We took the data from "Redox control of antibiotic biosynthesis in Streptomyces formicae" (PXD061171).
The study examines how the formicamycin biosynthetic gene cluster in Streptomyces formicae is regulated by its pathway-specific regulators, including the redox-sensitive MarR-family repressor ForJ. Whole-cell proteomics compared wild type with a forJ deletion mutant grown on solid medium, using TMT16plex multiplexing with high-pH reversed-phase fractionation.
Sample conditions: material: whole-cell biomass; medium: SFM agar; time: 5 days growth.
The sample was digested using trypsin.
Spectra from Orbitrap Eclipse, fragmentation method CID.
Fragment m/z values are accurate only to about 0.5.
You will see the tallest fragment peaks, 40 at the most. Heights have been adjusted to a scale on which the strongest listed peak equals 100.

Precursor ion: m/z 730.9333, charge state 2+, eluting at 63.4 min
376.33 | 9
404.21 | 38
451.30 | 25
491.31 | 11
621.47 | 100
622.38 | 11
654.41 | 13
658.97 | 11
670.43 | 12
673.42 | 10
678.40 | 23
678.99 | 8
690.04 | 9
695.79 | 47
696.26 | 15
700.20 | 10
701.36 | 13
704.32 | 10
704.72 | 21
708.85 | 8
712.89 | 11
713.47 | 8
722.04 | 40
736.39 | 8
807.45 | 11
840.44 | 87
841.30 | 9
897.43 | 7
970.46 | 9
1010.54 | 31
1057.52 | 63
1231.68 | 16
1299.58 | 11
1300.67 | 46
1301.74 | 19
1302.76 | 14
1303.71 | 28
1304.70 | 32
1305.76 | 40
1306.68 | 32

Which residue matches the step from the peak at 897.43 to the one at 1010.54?
The gap comes to 113.11. The residue that fits is leucine or isoleucine (L/I), residue mass 113.08.

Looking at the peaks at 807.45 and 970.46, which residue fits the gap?
The observed gap, 163.01, agrees with the residue mass of tyrosine (Y), 163.06.

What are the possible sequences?
(tmtpro)-VSYADGLK(tmtpro)
Posterior probability: 99%

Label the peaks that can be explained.
a1 at 376.33, b1 or y5++ at 404.21, y1 at 451.30, b2 at 491.31, y3 at 621.47, y3 isotope at 622.38, b3 at 654.41, parent-H2O++ at 722.04, y4 at 736.39, y5 at 807.45, b5 at 840.44, b5 isotope at 841.30, b6 at 897.43, y6 at 970.46, b7 at 1010.54, y7 at 1057.52